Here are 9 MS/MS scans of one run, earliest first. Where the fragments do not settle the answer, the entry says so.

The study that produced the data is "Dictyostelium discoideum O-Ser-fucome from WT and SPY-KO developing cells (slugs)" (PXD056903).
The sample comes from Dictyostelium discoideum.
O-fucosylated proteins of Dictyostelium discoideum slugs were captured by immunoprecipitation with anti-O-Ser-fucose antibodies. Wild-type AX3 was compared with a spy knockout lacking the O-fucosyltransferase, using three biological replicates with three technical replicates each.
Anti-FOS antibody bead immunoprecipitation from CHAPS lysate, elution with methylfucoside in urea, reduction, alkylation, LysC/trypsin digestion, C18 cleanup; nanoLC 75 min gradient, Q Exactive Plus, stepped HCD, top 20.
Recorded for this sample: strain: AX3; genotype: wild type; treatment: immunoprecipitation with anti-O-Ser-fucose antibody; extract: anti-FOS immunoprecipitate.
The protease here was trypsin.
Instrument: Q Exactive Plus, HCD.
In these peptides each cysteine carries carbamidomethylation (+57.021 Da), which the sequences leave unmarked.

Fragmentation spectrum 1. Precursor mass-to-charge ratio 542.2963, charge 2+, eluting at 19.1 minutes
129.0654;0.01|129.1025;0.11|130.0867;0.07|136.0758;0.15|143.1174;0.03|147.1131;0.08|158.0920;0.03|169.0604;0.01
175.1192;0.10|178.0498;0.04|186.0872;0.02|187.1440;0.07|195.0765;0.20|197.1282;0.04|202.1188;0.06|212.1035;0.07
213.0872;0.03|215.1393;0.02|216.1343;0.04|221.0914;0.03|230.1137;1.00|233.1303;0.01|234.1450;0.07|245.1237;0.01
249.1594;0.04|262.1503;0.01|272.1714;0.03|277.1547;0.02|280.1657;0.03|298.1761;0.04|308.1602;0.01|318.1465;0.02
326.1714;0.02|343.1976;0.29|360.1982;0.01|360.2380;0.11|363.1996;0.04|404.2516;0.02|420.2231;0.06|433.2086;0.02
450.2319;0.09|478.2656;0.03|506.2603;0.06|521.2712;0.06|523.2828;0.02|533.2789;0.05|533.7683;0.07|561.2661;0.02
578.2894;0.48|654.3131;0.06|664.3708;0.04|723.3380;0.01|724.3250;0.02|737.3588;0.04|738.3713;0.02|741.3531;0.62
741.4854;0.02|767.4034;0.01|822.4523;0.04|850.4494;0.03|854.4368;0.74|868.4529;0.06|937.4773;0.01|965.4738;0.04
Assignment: LTTIMNHPR selected as M+1
Certainty: 0.80
Ions assigned:
175.12,y1
272.17,y2
523.28,y4
654.31,y5
767.40,y6
868.45,y7
215.14,b2
158.09,y1-NH3
850.45,y7-H2O
197.13,b2-H2O
298.18,b3-H2O
187.14,a2
533.28,precursor-NH3²⁺

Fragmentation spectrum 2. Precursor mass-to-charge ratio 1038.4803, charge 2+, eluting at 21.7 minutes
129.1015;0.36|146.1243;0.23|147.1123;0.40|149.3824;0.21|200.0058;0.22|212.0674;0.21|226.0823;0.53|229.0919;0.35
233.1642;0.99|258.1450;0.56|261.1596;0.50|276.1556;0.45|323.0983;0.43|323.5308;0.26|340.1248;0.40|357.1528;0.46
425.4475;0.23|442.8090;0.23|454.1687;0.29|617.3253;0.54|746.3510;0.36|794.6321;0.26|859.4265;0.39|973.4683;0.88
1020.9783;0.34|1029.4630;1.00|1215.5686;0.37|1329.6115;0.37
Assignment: FLENNQNNQNNQNNIEK selected as M+1
Certainty: 0.98
Formula: C84H131N29O33
Explained intensity: 67%
Ions assigned:
147.11,y1
276.16,y2
617.33,y5
859.43,y7
973.47,y8
1215.57,y10
1329.61,y11
261.16,b2
746.35,b6
129.10,y1-H2O
258.15,y2-H2O
233.16,a2
1029.46,precursor-NH3²⁺
229.09,int NN
357.15,int NNQ

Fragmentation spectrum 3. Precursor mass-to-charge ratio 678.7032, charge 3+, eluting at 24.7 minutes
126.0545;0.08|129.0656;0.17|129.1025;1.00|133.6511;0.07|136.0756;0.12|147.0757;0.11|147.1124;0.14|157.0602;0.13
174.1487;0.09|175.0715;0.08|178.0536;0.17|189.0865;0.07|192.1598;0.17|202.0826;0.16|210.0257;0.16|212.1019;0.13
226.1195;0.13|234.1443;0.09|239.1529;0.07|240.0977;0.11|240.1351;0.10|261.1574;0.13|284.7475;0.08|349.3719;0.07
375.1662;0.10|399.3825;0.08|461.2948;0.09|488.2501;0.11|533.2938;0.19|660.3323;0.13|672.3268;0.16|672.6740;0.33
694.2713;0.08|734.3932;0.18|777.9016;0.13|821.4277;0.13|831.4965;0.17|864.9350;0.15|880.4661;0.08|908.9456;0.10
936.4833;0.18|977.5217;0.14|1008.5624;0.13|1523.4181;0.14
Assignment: KQQQQQQKPNYLLFNK selected as M+1
Certainty: 0.60
Ions assigned:
147.11,y1
261.16,y2
1008.56,y8
129.10,y1-H2O
880.47,y14-NH3²⁺
239.15,b2-H2O
240.14,b2-NH3
136.08,Y immonium

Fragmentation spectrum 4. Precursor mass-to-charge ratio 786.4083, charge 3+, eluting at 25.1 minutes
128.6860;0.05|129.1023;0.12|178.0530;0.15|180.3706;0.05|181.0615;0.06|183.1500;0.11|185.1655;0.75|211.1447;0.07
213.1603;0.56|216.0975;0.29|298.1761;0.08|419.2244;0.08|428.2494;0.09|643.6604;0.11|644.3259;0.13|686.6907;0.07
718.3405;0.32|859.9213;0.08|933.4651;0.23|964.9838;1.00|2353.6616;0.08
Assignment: LVSQPISNAANNTISKPSDNASK selected as M+1
Certainty: 0.90
Formula: C98H166N30O37
Explained intensity: 84%
Ions assigned:
419.22,y4
718.34,y7
933.47,y9
859.92,y17²⁺
964.98,y19²⁺
213.16,b2
428.25,b4
129.10,y1-H2O
185.17,a2
183.15,int PI-CO
211.14,int PI
216.10,int SQ
298.18,int PIS

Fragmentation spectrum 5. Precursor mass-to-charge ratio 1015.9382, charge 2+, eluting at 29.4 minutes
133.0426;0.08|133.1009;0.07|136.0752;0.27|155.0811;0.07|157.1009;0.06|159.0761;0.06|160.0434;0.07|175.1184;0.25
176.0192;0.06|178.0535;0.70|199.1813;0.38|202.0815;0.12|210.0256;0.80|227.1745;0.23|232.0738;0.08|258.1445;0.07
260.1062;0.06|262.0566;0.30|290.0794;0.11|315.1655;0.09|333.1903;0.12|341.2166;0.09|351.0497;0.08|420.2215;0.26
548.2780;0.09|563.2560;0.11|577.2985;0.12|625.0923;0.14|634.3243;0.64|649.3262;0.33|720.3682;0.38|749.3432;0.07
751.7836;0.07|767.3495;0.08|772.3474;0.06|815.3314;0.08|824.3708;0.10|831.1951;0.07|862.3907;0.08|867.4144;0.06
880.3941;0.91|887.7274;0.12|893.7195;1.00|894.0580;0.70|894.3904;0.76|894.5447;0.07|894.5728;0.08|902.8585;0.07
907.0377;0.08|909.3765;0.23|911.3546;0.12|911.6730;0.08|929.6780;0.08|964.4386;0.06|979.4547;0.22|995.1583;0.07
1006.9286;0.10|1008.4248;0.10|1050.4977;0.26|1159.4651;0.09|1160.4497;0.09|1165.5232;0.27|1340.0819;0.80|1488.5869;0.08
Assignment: ILNSDSQNSYCDGPGFEK
Certainty: 0.90
Formula: C85H127N23O33S
Explained intensity: 19%
Ions assigned:
577.30,y5
634.32,y6
749.34,y7
909.38,y8
1159.47,y10
1488.59,y13
902.86,y16²⁺
227.17,b2
341.22,b3
258.14,y2-H2O
199.18,a2
1006.93,precursor-H2O²⁺
133.04,C(cam) immonium
136.08,Y immonium

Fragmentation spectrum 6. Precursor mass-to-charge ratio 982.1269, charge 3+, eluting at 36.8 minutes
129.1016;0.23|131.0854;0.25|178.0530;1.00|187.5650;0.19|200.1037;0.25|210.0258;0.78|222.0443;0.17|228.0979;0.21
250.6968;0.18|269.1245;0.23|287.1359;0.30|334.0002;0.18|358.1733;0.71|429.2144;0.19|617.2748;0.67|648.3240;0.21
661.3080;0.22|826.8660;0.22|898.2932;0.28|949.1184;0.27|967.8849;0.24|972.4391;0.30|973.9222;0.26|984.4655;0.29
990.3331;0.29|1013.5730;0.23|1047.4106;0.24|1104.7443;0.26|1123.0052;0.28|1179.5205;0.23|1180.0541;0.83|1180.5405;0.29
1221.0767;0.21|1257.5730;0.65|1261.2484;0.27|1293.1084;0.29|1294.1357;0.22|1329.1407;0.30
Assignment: ASQAAGVLCSTVDMDHDGKFTYQEIAK selected as M+2
Certainty: 0.60
Ions assigned:
1123.01,y19²⁺
1257.57,y22²⁺
1293.11,y23²⁺
287.14,b3
358.17,b4
429.21,b5
972.44,b19²⁺
129.10,y1-H2O
269.12,b3-H2O
200.10,int AAG

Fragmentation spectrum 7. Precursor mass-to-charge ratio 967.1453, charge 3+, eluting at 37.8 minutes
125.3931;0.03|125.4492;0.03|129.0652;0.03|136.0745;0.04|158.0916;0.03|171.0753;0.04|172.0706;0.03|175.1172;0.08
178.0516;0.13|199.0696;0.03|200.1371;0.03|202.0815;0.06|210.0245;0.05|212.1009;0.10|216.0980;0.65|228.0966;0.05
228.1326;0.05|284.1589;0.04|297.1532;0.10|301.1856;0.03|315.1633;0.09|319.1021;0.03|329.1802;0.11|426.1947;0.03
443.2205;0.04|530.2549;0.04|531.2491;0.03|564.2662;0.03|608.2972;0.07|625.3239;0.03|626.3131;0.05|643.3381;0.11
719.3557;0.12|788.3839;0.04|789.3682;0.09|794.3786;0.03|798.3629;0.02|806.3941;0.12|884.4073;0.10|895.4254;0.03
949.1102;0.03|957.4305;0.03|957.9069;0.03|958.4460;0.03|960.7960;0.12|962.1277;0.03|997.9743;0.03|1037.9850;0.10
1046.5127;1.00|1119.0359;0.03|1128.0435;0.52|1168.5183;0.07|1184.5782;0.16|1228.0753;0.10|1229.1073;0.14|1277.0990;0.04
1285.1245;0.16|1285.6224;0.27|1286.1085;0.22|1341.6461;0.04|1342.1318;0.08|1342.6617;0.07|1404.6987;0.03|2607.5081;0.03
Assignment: TNINSLYPNLSQDRINANASTFNSSR selected as M+2
Certainty: 0.90
Formula: C121H193N39O44
Explained intensity: 77%
Ions assigned:
175.12,y1
798.36,y7
1168.52,y11
719.36,y13²⁺
884.41,y16²⁺
997.97,y18²⁺
1046.51,y19²⁺
1128.04,y20²⁺
1184.58,y21²⁺
1228.08,y22²⁺
1285.12,y23²⁺
1341.65,y24²⁺
216.10,b2
329.18,b3
443.22,b4
530.25,b5
643.34,b6
806.39,b7
158.09,y1-NH3
1037.99,y19-NH3²⁺
1119.04,y20-H2O²⁺
199.07,b2-NH3
426.19,b4-NH3
625.32,b6-H2O
626.31,b6-NH3
788.38,b7-H2O
789.37,b7-NH3
301.19,a3
960.80,precursor-NH3³⁺
200.14,int NI-CO
202.08,int NS
212.10,int PN
228.13,int NI
297.15,int INS-H2O
315.16,int INS
136.07,Y immonium
1285.62,y23²⁺ 13C

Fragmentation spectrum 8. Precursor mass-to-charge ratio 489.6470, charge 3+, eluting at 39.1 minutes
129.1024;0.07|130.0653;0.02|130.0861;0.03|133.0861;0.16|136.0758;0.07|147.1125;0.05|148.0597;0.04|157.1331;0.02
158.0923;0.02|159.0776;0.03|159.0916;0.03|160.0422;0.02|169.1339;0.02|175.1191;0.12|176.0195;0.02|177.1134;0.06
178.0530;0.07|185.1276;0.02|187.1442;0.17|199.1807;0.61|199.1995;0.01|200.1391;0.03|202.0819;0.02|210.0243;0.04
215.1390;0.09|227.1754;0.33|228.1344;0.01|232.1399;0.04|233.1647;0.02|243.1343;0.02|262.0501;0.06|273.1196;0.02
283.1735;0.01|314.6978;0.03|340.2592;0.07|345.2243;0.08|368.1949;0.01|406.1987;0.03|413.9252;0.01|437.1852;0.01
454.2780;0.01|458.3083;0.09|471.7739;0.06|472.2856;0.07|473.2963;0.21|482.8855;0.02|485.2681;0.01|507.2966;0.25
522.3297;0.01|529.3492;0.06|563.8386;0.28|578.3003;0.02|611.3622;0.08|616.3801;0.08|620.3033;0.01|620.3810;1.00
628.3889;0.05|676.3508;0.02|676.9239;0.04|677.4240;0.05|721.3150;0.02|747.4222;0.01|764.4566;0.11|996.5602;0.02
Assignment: LILLASNLPSIRR selected as M+1
Certainty: 0.99
Formula: C66H120N20O17
Explained intensity: 62%
Ions assigned:
175.12,y1
628.39,y5
314.70,y5²⁺
471.77,y8²⁺
507.30,y9²⁺
563.84,y10²⁺
620.38,y11²⁺
413.93,y11³⁺
676.92,y12²⁺
227.18,b2
340.26,b3
158.09,y1-NH3
611.36,y5-NH3
996.56,y9-NH3
199.18,a2
157.13,int LA-CO
159.08,int AS
185.13,int LA
200.14,int NL-CO
202.08,int SN
228.13,int NL
273.12,int ASN
454.28,int PSIR
677.42,y12²⁺ 13C

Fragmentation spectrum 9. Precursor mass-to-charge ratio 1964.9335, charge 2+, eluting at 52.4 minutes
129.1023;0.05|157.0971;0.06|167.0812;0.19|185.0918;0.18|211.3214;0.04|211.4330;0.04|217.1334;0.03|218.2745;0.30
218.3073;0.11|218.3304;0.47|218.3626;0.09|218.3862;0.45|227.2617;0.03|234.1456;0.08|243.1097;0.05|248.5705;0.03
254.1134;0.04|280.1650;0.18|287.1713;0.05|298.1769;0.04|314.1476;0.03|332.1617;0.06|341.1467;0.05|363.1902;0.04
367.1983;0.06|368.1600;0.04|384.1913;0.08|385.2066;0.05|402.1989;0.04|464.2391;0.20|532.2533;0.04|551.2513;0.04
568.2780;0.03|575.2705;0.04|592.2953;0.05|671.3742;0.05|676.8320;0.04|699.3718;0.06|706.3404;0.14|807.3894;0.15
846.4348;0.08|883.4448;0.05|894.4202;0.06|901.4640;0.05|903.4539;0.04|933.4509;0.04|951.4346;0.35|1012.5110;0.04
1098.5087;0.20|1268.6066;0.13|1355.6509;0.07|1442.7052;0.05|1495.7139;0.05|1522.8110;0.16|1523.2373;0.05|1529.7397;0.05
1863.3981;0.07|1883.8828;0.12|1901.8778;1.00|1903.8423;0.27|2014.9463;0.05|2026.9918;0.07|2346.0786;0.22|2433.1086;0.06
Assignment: TTPSLSSGGLFSTTSASPFSIPSSTSSSGLFGSTNQTESK selected as M+1
Certainty: 0.90
Formula: C167H263N43O66
Explained intensity: 54%
Ions assigned:
234.15,y2
363.19,y3
464.24,y4
592.30,y5
706.34,y6
807.39,y7
894.42,y8
951.43,y9
1098.51,y10
1268.61,y12
1355.65,y13
1901.88,y19
2014.95,y20
2346.08,y23
2433.11,y24
1863.40,y38²⁺
901.46,b10
1495.71,b16
2026.99,b21
129.10,y1-H2O
575.27,y5-NH3
1883.88,y19-H2O
185.09,b2-H2O
883.44,b10-H2O
243.11,int NQ
280.17,int PSL-H2O
298.18,int PSL
332.16,int SPF
385.21,int PSLS